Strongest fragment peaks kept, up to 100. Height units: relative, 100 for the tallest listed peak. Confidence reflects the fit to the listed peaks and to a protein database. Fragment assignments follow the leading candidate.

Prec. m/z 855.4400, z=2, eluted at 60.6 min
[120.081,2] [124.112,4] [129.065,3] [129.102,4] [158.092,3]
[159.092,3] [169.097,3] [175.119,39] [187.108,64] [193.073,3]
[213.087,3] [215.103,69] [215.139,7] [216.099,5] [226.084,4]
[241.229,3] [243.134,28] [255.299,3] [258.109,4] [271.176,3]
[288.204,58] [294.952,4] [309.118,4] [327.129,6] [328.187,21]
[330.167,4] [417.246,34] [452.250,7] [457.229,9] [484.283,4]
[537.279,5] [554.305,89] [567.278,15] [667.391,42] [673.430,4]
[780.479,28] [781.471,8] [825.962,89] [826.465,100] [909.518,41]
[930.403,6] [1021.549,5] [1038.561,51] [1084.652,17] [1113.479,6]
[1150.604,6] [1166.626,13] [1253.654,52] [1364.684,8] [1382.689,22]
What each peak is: {"y1": 175.119, "y2": 288.204, "y3": 417.246, "y4": 554.305, "y5": 667.391, "y6": 780.479, "y7": 909.518, "y8": 1038.561, "y9": 1166.626, "y10": 1253.654, "y11": 1382.689, "b2": 215.103, "b3": 328.187, "b4": 457.229, "b8": 930.403, "y1-NH3": 158.092, "y2-NH3": 271.176, "y4-NH3": 537.279, "y11-H2O": 1364.684, "a2": 187.108, "int IE-CO": 215.139, "int SQ": 216.099, "int IE": 243.134, "int QE": 258.109, "int IES": 330.167}
What it could be:
#1 DVIESQEELIHQ[Deamidated]LR, probability 0.99
Mods: deamidation on Q12
Calculated monoisotopic mass: 1708.8632 Da
Protein: Spermatogenesis-associated protein 24 (SPATA24, Q86W54)
Residues: 24-37
Taxon: Homo sapiens
Observed mass: 1708.865 Da

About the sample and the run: The sample analysed here came from Homo sapiens. The peptides result from digestion with trypsin. Fragmentation was done with HCD.